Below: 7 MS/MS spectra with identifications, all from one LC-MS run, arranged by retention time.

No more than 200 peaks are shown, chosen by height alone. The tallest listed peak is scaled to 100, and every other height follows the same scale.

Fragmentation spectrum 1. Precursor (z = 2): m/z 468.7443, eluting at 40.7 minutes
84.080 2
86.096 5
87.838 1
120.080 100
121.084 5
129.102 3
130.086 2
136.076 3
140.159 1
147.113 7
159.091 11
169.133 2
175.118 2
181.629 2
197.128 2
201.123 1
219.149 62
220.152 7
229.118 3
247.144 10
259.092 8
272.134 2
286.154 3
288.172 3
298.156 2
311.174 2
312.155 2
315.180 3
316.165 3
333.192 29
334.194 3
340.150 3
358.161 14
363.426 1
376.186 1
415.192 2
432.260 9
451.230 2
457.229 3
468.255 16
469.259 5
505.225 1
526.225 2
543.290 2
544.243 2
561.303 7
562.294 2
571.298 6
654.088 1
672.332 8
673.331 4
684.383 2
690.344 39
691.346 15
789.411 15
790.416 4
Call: FVEEVWK [firm, 99%]
Share of listed intensity explained: 85%
Identified fragments: F immonium 120.08; a2 219.15; y5 690.34; y2 333.19; y6 789.41; y5 isotope 691.35; int(VEE) 358.16; W immonium 159.09; b2 247.14; y3 432.26; y5-18 672.33; int(EE) 259.09; y4 561.30; y1 147.11; a2 isotope 220.15; F immonium isotope 121.08; y6 isotope 790.42; y5-18 isotope 673.33; int(VW) 286.15; y2 isotope 334.19; y1-18 129.10; y2-18 315.18; int(VE) 229.12; int(VEE-18) 340.15; y2-17 316.17; int(VEEV) 457.23; int(EEVW) 544.24; K-17 immonium 84.08; y4-18 543.29; y1-17 130.09; int(VE-28) 201.12; b3 376.19; b4 505.23

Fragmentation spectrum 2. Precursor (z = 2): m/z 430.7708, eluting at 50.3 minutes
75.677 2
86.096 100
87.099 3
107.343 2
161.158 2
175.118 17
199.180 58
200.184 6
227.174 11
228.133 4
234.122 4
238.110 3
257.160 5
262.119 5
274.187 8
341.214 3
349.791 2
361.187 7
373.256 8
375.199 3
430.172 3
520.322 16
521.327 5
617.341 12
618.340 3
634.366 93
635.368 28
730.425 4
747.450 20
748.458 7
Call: LLNFVVR [firm, 99%]
Share of listed intensity explained: 97%
Identified fragments: L/I immonium 86.10; y5 634.37; a2 199.18; y5 isotope 635.37; y6 747.45; y1 175.12; y4 520.32; y5-17 617.34; b2 227.17; y2 274.19; y3 373.26; int(NFV) 361.19; y6 isotope 748.46; a2 isotope 200.18; int(NF) 262.12; y2-17 257.16; y4 isotope 521.33; y6-17 730.43; int(NF-28) 234.12; int(LN) 228.13; y5-17 isotope 618.34; L/I immonium isotope 87.10; b3 341.21; int(LNF) 375.20

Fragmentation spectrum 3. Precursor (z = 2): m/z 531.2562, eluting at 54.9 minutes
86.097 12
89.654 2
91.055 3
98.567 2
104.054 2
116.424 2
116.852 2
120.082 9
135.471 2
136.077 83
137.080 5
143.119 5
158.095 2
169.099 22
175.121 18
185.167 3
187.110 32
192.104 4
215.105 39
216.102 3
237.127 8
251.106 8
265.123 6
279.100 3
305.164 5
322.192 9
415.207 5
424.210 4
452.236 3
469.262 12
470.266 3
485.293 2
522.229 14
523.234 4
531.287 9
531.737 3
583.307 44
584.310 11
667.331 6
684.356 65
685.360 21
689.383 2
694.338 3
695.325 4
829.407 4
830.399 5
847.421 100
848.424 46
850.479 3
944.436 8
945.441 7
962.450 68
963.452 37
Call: VDYTNFFR [firm, 99%]
Share of listed intensity explained: 86%
Identified fragments: y6 847.42; Y immonium 136.08; y7 962.45; y5 684.36; y6 isotope 848.42; y4 583.31; b2 215.11; y7 isotope 963.45; a2 187.11; y5 isotope 685.36; y1 175.12; y3 469.26; y4 isotope 584.31; y2 322.19; F immonium 120.08; y7-18 944.44; int(DY-28) 251.11; int(YT-28) 237.13; y7-18 isotope 945.44; int(YT) 265.12; y5-17 667.33; y6-18^2+ 415.21; y6-17 830.40; y2-17 305.16; Y immonium isotope 137.08; y6-18 829.41; y6^2+ 424.21; int(DY) 279.10; int(TN) 216.10; y3-17 452.24; y3 isotope 470.27; y1-17 158.10

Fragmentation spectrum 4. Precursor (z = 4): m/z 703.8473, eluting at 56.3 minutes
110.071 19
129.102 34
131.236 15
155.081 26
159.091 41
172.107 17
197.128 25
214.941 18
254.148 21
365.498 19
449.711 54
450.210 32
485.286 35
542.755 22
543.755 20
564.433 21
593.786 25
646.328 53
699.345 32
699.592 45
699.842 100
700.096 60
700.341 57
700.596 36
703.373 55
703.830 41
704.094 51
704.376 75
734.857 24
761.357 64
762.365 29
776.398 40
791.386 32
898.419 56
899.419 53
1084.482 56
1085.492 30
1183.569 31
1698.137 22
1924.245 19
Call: QADKYEDKGPVIDAVVWHDGEVWR [good, 90%]
Share of listed intensity explained: 65%
Identified fragments: precursor-17^4+ isotope 699.84; y6 761.36; precursor-17^4+ 2nd isotope 700.10; precursor-17^4+ 3rd isotope 700.34; y8 1084.48; y7 898.42; y7^2+ 449.71; y5 646.33; y7 isotope 899.42; precursor-17^4+ 699.59; W immonium 159.09; precursor-18^4+ 699.35; y13^2+ 791.39; y7^2+ isotope 450.21; y9 1183.57; y8 isotope 1085.49; y6 isotope 762.37; int(GP) 155.08; int(PV) 197.13; y12^2+ 734.86; y8^2+ 542.76; int(GPV) 254.15; H immonium 110.07; a2 172.11

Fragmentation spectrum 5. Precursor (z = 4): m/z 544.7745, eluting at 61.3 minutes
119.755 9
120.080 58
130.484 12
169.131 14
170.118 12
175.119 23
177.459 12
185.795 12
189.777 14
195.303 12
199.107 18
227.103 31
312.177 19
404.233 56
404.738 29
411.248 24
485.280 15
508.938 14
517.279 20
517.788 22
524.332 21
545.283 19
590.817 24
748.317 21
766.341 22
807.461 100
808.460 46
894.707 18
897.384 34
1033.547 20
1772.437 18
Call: ANNHEVTMVFPEPWLVHR [firm, 99%]
Share of listed intensity explained: 71%
Identified fragments: y6 807.46; F immonium 120.08; y6^2+ 404.23; y6 isotope 808.46; b8 897.38; int(PE) 227.10; y6^2+ isotope 404.74; y3 411.25; y9^2+ 590.82; y1 175.12; b7 766.34; y4 524.33; y8 1033.55; y8^2+ 517.28; y2 312.18; int(PE-28) 199.11

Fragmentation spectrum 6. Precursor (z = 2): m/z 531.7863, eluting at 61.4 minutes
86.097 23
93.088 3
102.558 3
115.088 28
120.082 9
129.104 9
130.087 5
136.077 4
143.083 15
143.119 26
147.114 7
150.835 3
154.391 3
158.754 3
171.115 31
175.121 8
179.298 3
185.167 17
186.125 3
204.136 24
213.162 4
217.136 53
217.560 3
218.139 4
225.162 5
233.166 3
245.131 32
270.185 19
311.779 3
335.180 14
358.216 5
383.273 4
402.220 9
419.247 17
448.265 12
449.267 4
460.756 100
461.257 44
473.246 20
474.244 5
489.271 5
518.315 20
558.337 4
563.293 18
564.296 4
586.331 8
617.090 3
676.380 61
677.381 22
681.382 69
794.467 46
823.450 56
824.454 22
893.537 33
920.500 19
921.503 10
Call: AAPFLDIMGK [firm, 99%]
Share of listed intensity explained: 64%
Identified fragments: y8^2+ 460.76; y6 676.38; y7 823.45; int(PF-28) 217.14; y8^2+ isotope 461.26; int(PF) 245.13; a2 115.09; y2 204.14; L/I immonium 86.10; y6 isotope 677.38; y7 isotope 824.45; int(PFLD) 473.25; y8 920.50; y5 563.29; b2 143.08; y3 335.18; y4 448.27; y8 isotope 921.50; F immonium 120.08; y1-18 129.10; int(PFLDI) 586.33; y1 147.11; y1-17 130.09; int(PFL) 358.22; int(PF-28) isotope 218.14; y5 isotope 564.30; y4 isotope 449.27; y2-18 186.13
Likely co-fragmented peptide: AVVIYVPFR, charge 2, m/z 532.32; its peaks: b2 171.12; y1 175.12; b3 270.19; b4 383.27; y3 419.25; y4 518.32; y5 681.38; y6 794.47; y7 893.54

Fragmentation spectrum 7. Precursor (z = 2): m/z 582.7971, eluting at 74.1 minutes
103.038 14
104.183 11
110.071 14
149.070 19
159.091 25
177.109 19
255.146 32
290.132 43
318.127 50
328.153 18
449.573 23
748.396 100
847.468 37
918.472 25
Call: WMVPDLFTR [good, 90%]
Share of listed intensity explained: 59%
Identified fragments: y6 748.40; b2 318.13; a2 290.13; y7 847.47; W immonium 159.09

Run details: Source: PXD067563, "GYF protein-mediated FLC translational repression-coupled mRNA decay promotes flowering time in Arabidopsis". Source organism: Arabidopsis thaliana. Conditions of this sample: material: seedlings; time: 1 week old; genotype: wild type; treatment: GFP-Trap pull-down; extract: GFP-Trap immunoprecipitate, on-bead digest. The protease used was trypsin. Spectra from Orbitrap Eclipse, fragmentation method HCD.